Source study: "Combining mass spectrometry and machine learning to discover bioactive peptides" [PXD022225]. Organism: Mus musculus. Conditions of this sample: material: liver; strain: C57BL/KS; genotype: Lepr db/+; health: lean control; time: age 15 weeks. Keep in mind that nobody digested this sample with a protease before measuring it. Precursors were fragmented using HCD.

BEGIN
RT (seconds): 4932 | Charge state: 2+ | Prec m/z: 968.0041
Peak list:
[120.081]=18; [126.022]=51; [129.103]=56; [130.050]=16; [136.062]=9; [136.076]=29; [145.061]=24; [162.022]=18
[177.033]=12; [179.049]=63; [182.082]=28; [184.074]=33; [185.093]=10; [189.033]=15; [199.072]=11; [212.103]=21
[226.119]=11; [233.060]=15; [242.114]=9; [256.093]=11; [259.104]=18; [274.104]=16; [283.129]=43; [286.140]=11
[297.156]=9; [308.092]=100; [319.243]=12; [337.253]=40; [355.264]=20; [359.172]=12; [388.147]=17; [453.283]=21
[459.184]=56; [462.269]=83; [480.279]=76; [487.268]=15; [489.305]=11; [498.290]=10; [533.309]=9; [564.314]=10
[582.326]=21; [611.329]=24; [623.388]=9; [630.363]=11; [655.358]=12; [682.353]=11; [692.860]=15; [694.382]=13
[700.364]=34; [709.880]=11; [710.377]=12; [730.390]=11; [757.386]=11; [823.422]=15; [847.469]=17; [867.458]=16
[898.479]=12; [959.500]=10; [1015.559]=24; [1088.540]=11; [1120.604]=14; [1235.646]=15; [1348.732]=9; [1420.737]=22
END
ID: [+42.0106]-SSGNAKIGYPAPNFKATAV (confident, 99%)
Elemental formula: C87H135N23O27; Calculated monoisotopic mass: 1933.9898 Da; Backbone bonds with an ion: 11 of 18; Protein match: Peroxiredoxin-1 (Prdx1, P35700); Position in protein: 2-20
Labelled peaks:
m/z 489.305: y(5)
m/z 847.469: y(8)
m/z 1015.559: y(10)
m/z 1235.646: y(12)
m/z 1348.732: y(13)
m/z 130.050: b(1)
m/z 274.104: b(3)
m/z 388.147: b(4)
m/z 459.184: b(5)
m/z 700.364: b(7)
m/z 757.386: b(8)
m/z 1088.540: b(11)
m/z 823.422: b(16)++
m/z 199.072: b(2)-H2O
m/z 256.093: b(3)-H2O
m/z 682.353: b(7)-H2O
m/z 959.500: parent-NH3++
m/z 259.104: SGN internal
m/z 359.172: PNF internal
m/z 462.269: KIGY internal
m/z 487.268: PNFK internal
m/z 655.358: PAPNFK internal
m/z 120.081: imm. F
m/z 136.076: imm. Y